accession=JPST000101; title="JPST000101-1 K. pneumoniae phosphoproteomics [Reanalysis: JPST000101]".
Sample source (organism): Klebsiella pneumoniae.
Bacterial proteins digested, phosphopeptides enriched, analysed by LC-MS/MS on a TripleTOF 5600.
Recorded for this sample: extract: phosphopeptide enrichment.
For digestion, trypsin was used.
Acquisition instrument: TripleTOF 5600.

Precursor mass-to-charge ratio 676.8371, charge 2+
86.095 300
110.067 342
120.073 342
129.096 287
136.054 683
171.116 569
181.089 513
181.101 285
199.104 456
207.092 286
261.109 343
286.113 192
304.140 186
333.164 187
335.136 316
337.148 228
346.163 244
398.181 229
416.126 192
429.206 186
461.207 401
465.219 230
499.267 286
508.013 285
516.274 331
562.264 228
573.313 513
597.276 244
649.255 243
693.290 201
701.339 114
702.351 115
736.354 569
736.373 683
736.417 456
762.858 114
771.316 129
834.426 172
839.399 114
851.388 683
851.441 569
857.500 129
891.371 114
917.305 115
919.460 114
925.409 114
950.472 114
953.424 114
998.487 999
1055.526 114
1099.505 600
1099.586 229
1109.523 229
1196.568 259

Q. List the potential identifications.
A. GVPTFDYGNNIR
How sure: 99%
Runners-up: -

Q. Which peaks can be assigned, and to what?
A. 998.487 y8; 736.373 y6; 851.388 y7; 1099.505 y9; 573.313 y5; 335.136 int(YGN); 86.095 immonium L/I; 499.267 y4-NH3; 1196.568 y10; 286.113 int(GNN)

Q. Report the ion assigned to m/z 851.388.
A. You are looking at y7 at m/z 851.388, which corresponds to the last 7 residues (DYGNNIR), charge 1+.

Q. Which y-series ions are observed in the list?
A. y5, y6, y7, y8, y9 and y10.